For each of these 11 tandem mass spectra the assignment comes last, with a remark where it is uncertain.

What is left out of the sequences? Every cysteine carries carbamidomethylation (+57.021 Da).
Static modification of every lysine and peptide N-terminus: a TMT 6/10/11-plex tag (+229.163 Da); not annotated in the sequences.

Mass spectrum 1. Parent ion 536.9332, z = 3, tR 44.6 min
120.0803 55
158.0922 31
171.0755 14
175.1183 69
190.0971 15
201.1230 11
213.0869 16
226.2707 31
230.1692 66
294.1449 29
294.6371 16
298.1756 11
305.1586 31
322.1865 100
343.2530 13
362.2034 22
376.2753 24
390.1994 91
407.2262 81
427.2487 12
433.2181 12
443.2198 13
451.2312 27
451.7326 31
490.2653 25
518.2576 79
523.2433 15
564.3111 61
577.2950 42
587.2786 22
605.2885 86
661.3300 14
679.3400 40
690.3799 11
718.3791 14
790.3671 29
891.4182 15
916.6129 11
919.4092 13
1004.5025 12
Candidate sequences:
#1 CQSLT[-18.0106]EDLEFR	possible
#2 CQSLTE[-18.0106]DLEFR	possible
#3 CQSLTED[-18.0106]LEFR	unlikely
The fragments leave the site open.
What each peak is (top candidate): y1 +R (175.1183); y2 +F (322.1865); y3 +E (451.2312); y4 +L (564.3111); y5 +D (679.3400); y7 +T[-18.0106]E (891.4182); y8 +L (1004.5025); b1 +C (390.1994); b2 +Q (518.2576); b3 +S (605.2885); b4 +L (718.3791); y1-NH3 (158.0922); y2-NH3 (305.1586); y3-H2O (433.2181); y5-H2O (661.3300); y6-H2O (790.3671); b3-H2O (587.2786); a1 (362.2034); a2 (490.2653); a3 (577.2950); a4 (690.3799); SL internal (201.1230); T[-18.0106]E internal (213.0869); F immonium (120.0803); tag ion (230.1692)

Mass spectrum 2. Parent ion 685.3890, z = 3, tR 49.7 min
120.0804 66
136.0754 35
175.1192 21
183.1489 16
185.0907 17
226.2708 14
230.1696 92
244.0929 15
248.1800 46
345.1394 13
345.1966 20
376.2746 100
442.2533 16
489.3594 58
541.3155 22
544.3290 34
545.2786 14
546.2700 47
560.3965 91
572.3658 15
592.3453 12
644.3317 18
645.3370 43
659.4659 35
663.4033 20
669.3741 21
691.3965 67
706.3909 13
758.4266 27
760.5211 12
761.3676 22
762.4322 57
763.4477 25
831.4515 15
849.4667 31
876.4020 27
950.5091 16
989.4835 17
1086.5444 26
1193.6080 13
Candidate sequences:
#1 SLGGFASTQDTTVALK	confident
Mods: only the fixed ones
Calculated monoisotopic mass: 2053.1461 Da
Precursor mass error: -0.5 ppm
Cleavages seen: 10 of 15
Residues whose order the peaks leave open: S1-G4, Q9-D10
What each peak is: y1 +K (376.2746); y2 +L (489.3594); y3 +A (560.3965); y4 +V (659.4659); b4 (544.3290); b5 +F (691.3965); b6 +A (762.4322); b7 +S (849.4667); b8 +T (950.5091); b10 +QD (1193.6080); b7-H2O (831.4515); a5 (663.4033); QD internal (244.0929); TQD internal (345.1394); F immonium (120.0804); tag ion (230.1696)

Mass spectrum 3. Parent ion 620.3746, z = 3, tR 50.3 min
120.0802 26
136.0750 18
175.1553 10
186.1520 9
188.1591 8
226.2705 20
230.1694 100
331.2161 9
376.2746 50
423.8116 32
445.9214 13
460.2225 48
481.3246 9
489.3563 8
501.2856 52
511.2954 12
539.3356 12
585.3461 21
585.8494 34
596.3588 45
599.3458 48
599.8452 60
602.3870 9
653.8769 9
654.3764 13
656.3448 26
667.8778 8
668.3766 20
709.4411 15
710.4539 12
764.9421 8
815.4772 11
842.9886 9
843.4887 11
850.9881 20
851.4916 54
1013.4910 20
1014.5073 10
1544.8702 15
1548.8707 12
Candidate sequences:
#1 TID[-18.0106]DLEDKLK	possible
#2 TIDD[-18.0106]LEDKLK	possible
The fragments leave the site open.
What each peak is (top candidate): y1 +K (376.2746); y2 +L (489.3563); y3^2 +K (423.8116); y4^2 +D (481.3246); y6^2 +LE (602.3870); y9^2 +ID[-18.0106]D (764.9421); b1 +T (331.2161); b4 +ID[-18.0106]D (656.3448); b7 +LED (1013.4910); tag ion (230.1694)

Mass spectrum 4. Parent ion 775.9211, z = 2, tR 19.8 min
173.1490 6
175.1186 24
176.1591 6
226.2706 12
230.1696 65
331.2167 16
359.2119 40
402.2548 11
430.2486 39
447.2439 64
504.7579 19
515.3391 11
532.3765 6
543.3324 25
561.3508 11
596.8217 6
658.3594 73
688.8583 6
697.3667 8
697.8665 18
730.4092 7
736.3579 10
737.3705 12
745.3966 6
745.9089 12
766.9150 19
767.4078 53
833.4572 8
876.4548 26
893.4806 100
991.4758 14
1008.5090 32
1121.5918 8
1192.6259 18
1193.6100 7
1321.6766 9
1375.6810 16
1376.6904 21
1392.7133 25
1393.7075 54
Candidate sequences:
#1 EALN[+0.9840]SCNKR	confident
Mods: deamidation on N4
Calculated monoisotopic mass: 1549.8288 Da
Precursor mass error: -0.8 ppm
Cleavages seen: 7 of 8
Residues whose order the peaks leave open: C6-N7
What each peak is: y1 +R (175.1186); y2 +K (532.3765); y5 +SCN (893.4806); y5^2 (447.2439); y6 +N[+0.9840] (1008.5090); y6^2 (504.7579); y7 +L (1121.5918); y8 +A (1192.6259); y8^2 (596.8217); b1 +E (359.2119); b2 +A (430.2486); b3 +L (543.3324); b4 +N[+0.9840] (658.3594); b5 +S (745.3966); b8^2 +CNK (688.8583); y5-NH3 (876.4548); y6-NH3 (991.4758); a1 (331.2167); a2 (402.2548); a3 (515.3391); parent-H2O^2 (766.9150); parent-NH3^2 (767.4078); tag ion (230.1696)

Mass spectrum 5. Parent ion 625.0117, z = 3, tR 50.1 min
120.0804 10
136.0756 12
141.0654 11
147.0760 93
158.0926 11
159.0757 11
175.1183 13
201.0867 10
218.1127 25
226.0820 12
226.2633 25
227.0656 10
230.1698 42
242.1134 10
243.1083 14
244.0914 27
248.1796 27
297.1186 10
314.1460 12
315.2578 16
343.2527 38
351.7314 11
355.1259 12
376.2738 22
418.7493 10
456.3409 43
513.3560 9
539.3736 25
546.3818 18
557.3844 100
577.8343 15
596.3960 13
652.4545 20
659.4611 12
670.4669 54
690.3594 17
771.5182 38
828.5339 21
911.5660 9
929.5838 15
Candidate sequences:
#1 IITITGTQDQIQNAQ	confident
Mods: only the fixed ones
Calculated monoisotopic mass: 1872.0155 Da
Precursor mass error: -1.2 ppm
Cleavages seen: 9 of 14
Residues whose order the peaks leave open: Q8-N13
What each peak is: y1 +Q (147.0760); y2 +A (218.1127); b1 +I (343.2527); b2 +I (456.3409); b3 +T (557.3844); b4 +I (670.4669); b5 +T (771.5182); b6 +G (828.5339); b7 +T (929.5838); y2-NH3 (201.0867); y3-H2O (314.1460); b3-H2O (539.3736); b4-H2O (652.4545); b7-H2O (911.5660); a1 (315.2578); TG-H2O internal (141.0654); TG internal (159.0757); QN internal (243.1083); QD internal (244.0914); tag ion (230.1698)

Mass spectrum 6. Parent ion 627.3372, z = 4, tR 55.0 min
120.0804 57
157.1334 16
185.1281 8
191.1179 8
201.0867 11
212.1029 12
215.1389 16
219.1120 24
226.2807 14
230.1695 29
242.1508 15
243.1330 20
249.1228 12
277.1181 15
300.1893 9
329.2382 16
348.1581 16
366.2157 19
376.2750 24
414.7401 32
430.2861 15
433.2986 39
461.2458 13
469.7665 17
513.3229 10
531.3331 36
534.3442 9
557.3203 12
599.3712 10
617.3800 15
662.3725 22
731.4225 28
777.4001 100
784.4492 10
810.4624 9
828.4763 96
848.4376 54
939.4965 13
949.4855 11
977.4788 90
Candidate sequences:
#1 VTTMDAELEFAIQPNT[-18.0106]TGK	probable
Mods: dehydration on T16
Calculated monoisotopic mass: 2505.3191 Da
Precursor mass error: +0.2 ppm
Cleavages seen: 13 of 18
Residues whose order the peaks leave open: L8-Q13
What each peak is: y1 +K (376.2750); y2 +G (433.2986); y3 +T (534.3442); y4 +T[-18.0106] (617.3800); y5 +N (731.4225); y5^2 (366.2157); y6 +P (828.4763); y6^2 (414.7401); b1 +V (329.2382); b2 +T (430.2861); b3 +T (531.3331); b4 +M (662.3725); b5 +D (777.4001); b6 +A (848.4376); b7 +E (977.4788); y4-H2O (599.3712); y4-H2O^2 (300.1893); y6-H2O (810.4624); y7-H2O^2 (469.7665); b3-H2O (513.3229); a7 (949.4855); AI-CO internal (157.1334); AI internal (185.1281); FA-CO internal (191.1179); AE internal (201.0867); PN internal (212.1029); EL-CO internal (215.1389); FA internal (219.1120); IQ internal (242.1508); EL internal (243.1330); EF-CO internal (249.1228); EF internal (277.1181); F immonium (120.0804); tag ion (230.1695)

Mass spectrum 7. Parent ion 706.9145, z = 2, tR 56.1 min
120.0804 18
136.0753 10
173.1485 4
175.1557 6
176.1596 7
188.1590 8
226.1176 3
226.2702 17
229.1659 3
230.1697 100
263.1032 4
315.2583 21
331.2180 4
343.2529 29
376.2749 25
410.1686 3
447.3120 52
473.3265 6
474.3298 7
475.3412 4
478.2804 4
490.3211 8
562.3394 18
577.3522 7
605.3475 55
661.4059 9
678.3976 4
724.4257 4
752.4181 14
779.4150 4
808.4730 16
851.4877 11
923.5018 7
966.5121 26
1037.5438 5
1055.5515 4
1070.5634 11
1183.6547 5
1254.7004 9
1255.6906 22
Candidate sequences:
#1 LFDFVN[+0.9840]AK	confident
Mods: deamidation on N6
Calculated monoisotopic mass: 1411.8117 Da
Precursor mass error: +1.9 ppm
Cleavages seen: 7 of 7
Residues whose order the peaks leave open: none
What each peak is: y1 +K (376.2749); y2 +A (447.3120); y3 +N[+0.9840] (562.3394); y4 +V (661.4059); y5 +F (808.4730); y6 +D (923.5018); y7 +F (1070.5634); b1 +L (343.2529); b2 +F (490.3211); b3 +D (605.3475); b4 +F (752.4181); b5 +V (851.4877); b6 +N[+0.9840] (966.5121); b7 +A (1037.5438); a1 (315.2583); a3 (577.3522); a4 (724.4257); FD internal (263.1032); FDF internal (410.1686); F immonium (120.0804); tag ion (230.1697)

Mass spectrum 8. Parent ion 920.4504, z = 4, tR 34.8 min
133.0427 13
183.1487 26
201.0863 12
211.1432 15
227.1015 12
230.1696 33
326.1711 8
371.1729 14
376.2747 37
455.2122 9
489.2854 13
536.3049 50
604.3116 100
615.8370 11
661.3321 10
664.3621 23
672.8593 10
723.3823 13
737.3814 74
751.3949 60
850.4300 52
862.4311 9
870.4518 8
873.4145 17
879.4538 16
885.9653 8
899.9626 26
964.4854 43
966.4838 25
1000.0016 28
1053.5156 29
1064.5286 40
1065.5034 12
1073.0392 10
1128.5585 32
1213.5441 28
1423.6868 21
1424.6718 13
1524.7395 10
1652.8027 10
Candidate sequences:
#1 STAN[+0.9840]GPDKNEPEVEAEQPLCSSQSQCK	confident
Mods: deamidation on N4
Calculated monoisotopic mass: 3677.7758 Da
Precursor mass error: -0.9 ppm
Cleavages seen: 21 of 26
Residues whose order the peaks leave open: S1-A3, P6-D7, P11-E12, P18-L19
What each peak is: y1 +K (376.2747); y2 +C (536.3049); y3 +Q (664.3621); y4 +S (751.3949); y5 +Q (879.4538); y6 +S (966.4838); y7 +S (1053.5156); y8 +C (1213.5441); y10 +PL (1423.6868); b3 +STA (489.2854); b4 +N[+0.9840] (604.3116); b5 +G (661.3321); b7 +PD (873.4145); b8^2 +K (615.8370); b9^2 +N (672.8593); b10^2 +E (737.3814); b12^2 +PE (850.4300); b13^2 +V (899.9626); b14^2 +E (964.4854); b15^2 +A (1000.0016); b16^2 +E (1064.5286); b17^2 +Q (1128.5585); y5-NH3 (862.4311); PL-CO internal (183.1487); EA internal (201.0863); PL internal (211.1432); EP internal (227.1015); PEV internal (326.1711); PLC internal (371.1729); EPEV internal (455.2122); C(cam) immonium (133.0427); tag ion (230.1696)

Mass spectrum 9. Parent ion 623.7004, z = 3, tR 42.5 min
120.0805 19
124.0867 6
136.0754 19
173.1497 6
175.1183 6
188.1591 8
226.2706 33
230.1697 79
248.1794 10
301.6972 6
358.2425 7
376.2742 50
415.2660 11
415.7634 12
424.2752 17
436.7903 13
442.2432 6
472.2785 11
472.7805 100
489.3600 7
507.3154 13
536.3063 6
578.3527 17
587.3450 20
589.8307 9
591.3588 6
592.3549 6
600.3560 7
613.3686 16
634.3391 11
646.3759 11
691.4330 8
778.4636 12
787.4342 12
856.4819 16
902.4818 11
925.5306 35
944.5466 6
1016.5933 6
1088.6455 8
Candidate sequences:
#1 KQNN[+0.9840]FSLAMK	probable
#2 KQN[+0.9840]NFSLAMK	unlikely
The fragments leave the site open.
Mods: deamidation on N4
Calculated monoisotopic mass: 1868.0798 Da
Precursor mass error: -0.3 ppm
Cleavages seen: 8 of 9
Residues whose order the peaks leave open: K1-Q2
What each peak is (top candidate): y1 +K (376.2742); y2 +M (507.3154); y3 +A (578.3527); y4 +L (691.4330); y5 +S (778.4636); y6 +F (925.5306); b2^2 +KQ (358.2425); b3^2 +N (415.2660); b4 +N[+0.9840] (944.5466); b4^2 (472.7805); b6^2 +FS (589.8307); b7^2 +L (646.3759); F immonium (120.0805); tag ion (230.1697)

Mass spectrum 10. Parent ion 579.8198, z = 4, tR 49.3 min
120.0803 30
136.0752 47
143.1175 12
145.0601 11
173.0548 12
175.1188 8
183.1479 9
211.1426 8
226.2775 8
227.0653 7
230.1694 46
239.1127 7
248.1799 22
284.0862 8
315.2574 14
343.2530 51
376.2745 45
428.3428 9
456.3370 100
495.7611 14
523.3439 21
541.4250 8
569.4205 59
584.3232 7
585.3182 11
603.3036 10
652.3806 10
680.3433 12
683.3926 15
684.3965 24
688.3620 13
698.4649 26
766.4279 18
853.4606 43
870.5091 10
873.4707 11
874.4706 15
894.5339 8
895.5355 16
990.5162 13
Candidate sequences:
#1 LLLEN[+0.9840]GAGINTHSNEFK	probable
Mods: deamidation on N5
Calculated monoisotopic mass: 2315.2527 Da
Precursor mass error: -1.1 ppm
Cleavages seen: 13 of 16
Residues whose order the peaks leave open: N5-G6, G8-I9, N10-T11
What each peak is: y1 +K (376.2745); y2 +F (523.3439); y3 +E (652.3806); y4 +N (766.4279); y5 +S (853.4606); y6 +H (990.5162); y6^2 (495.7611); y8^2 +NT (603.3036); y10^2 +GI (688.3620); b1 +L (343.2530); b2 +L (456.3370); b3 +L (569.4205); b4 +E (698.4649); b6 +N[+0.9840]G (870.5091); a1 (315.2574); a2 (428.3428); a3 (541.4250); N[+0.9840]G-CO internal (145.0601); N[+0.9840]G internal (173.0548); TH internal (239.1127); F immonium (120.0803); tag ion (230.1694)

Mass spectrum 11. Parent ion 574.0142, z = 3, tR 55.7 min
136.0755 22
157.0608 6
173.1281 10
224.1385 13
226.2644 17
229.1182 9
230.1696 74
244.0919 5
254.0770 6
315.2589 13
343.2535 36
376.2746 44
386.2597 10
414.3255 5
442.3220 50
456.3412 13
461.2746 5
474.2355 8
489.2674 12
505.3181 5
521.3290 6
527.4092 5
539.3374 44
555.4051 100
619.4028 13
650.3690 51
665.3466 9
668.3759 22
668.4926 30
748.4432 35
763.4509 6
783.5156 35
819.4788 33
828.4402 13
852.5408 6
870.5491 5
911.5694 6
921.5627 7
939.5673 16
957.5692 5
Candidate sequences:
#1 IVLLDSS[-18.0106]LEYK	possible
#2 IVLLDSSLE[-18.0106]YK	unlikely
#3 IVLLDS[-18.0106]SLEYK	unlikely
The fragments leave the site open.
What each peak is (top candidate): y1 +K (376.2746); y2 +Y (539.3374); y3 +E (668.3759); b1 +I (343.2535); b2 +V (442.3220); b3 +L (555.4051); b4 +L (668.4926); b5 +D (783.5156); b6 +S (870.5491); b7 +S[-18.0106] (939.5673); y2-H2O (521.3290); y3-H2O (650.3690); y4-H2O (763.4509); b6-H2O (852.5408); b7-H2O (921.5627); a1 (315.2589); a2 (414.3255); a3 (527.4092); a7 (911.5694); SS[-18.0106] internal (157.0608); LD internal (229.1182); Y immonium (136.0755); tag ion (230.1696)

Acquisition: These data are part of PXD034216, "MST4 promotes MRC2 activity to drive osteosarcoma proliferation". Origin (species): Homo sapiens. The sample: strain: SaOS-2; material: osteosarcoma cells; tmt mix: MST4 overexpression and empty vector control, three replicates each. Cleavage enzyme: trypsin. Peptides were fragmented with HCD and the spectra were recorded on Orbitrap Fusion.